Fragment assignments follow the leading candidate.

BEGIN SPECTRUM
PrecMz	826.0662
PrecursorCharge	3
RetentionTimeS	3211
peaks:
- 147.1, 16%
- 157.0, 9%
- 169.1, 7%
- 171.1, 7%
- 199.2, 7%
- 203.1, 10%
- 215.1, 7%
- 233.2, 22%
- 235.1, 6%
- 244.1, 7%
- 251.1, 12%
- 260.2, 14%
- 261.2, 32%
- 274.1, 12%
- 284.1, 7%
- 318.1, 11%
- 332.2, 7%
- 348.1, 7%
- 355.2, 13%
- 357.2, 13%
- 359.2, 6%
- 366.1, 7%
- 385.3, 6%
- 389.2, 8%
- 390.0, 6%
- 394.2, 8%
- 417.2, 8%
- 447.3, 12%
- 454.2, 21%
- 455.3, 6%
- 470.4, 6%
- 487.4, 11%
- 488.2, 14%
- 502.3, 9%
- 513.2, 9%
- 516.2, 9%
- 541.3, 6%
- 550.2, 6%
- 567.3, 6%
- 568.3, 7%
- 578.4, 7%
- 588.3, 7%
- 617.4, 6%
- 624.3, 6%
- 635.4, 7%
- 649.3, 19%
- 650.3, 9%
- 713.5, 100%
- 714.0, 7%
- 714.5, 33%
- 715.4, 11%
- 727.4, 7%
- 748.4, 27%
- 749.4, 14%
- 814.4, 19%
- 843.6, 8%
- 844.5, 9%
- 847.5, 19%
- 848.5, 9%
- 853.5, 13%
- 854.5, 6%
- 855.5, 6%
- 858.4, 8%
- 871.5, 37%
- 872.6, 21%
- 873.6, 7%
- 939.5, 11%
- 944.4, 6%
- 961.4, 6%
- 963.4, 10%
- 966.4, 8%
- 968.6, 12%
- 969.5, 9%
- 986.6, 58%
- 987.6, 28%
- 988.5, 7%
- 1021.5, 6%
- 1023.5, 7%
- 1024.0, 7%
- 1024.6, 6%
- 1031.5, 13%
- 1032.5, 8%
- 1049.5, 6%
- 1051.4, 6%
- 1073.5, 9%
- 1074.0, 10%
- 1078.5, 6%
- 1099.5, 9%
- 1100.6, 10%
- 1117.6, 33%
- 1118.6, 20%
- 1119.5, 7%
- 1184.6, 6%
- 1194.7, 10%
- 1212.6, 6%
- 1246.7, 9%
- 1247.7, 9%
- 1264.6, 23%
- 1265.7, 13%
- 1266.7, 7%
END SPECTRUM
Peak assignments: 147.1 -> y_1, 233.2 -> a_2, 260.2 -> y_2, 261.2 -> b_2, 332.2 -> b_3, 357.2 -> y_6²⁺, 359.2 -> y_3, 447.3 -> b_4, 470.4 -> y_4-NH3, 487.4 -> y_4, 578.4 -> b_5, 649.3 -> b_6, 650.3 -> b_6+i, 713.5 -> y_6, 748.4 -> b_7, 749.4 -> b_7+i, 814.4 -> y_7, 847.5 -> b_8, 848.5 -> b_8+i, 853.5 -> y_8-H2O, 871.5 -> y_8, 872.6 -> y_8+i, 968.6 -> y_9-H2O, 986.6 -> y_9, 987.6 -> y_9+i, 1021.5 -> a_10, 1031.5 -> b_10-H2O, 1032.5 -> b_10-H2O+i, 1049.5 -> b_10, 1073.5 -> y_19²⁺, 1099.5 -> y_10-H2O or y_20-H2O²⁺, 1117.6 -> y_10, 1118.6 -> y_10+i, 1212.6 -> b_11, 1246.7 -> y_11-H2O, 1247.7 -> y_11-NH3, 1264.6 -> y_11, 1265.7 -> y_11+i
Best match: FLADMAVVDSYFMDGTPEQVIK, 0.99
Modifications: none; Chemical formula: C112H170N24O35S2; Theoretical neutral mass: 2475.1702 Da; Mass error: +2.7 ppm; Cleavages seen: 18 of 21; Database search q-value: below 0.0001; Species: Nitrosopumilus maritimus; Order not fixed by the main ion series: F1-L2, D9-S10, P17-E18

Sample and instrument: Derived from Nitrosopumilus maritimus SCM1. Mid-exponential cells; proteins extracted by modified bead-beating method, trypsin digested; LC-MS/MS on Dionex nanoLC coupled to Thermo Orbitrap Fusion. Experimental condition: strain: SCM1; material: whole cells; medium: trace metal clean medium with 1 mM ammonia. The protein sample was treated with trypsin for digestion. The instrument in this experiment was Orbitrap Fusion. Expect fragment mass errors of up to 0.5 m/z.